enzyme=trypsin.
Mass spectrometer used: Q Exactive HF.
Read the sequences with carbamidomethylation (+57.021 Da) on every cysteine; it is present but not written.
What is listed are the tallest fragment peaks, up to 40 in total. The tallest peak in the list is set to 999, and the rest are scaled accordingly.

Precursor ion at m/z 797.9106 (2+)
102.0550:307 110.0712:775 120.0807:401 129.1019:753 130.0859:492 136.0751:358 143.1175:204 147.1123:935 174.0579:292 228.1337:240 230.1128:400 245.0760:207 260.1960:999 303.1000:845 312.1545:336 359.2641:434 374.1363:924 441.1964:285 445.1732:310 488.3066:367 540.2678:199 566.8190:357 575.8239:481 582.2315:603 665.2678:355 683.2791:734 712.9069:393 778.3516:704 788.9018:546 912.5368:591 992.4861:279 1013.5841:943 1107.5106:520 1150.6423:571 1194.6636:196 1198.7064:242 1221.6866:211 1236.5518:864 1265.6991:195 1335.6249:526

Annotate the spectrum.
imm(E) at 102.0550, imm(H) at 110.0712, y1-H2O at 129.1019, y1-NH3 at 130.0859, y1 at 147.1123, b1 at 174.0579, internal DE at 245.0760, y2 at 260.1960, b2 at 303.1000, internal PVD at 312.1545, y3 at 359.2641, b3 at 374.1363, internal PVDE at 441.1964, b4 at 445.1732, y4 at 488.3066, internal PVDEV at 540.2678, y10-H2O++ at 566.8190, y10++ at 575.8239, b5 at 582.2315, b6-H2O at 665.2678, b6 at 683.2791, b7-H2O at 778.3516, p-H2O++ at 788.9018, y8 at 912.5368, b9 at 992.4861, y9 at 1013.5841, b10 at 1107.5106, y10 at 1150.6423, y11 at 1221.6866, b11 at 1236.5518, b12 at 1335.6249

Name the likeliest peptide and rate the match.
[+42.0106]-MEAAHTLPVDEVLK
Estimated confidence: firm, 99%

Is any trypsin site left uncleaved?
The peptide contains none.

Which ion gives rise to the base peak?
The signal at m/z 260.1960 corresponds to y2, namely the last 2 residues (LK), charge 1+.

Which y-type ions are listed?
y1, y2, y3, y4, y8, y9, y10 and y11.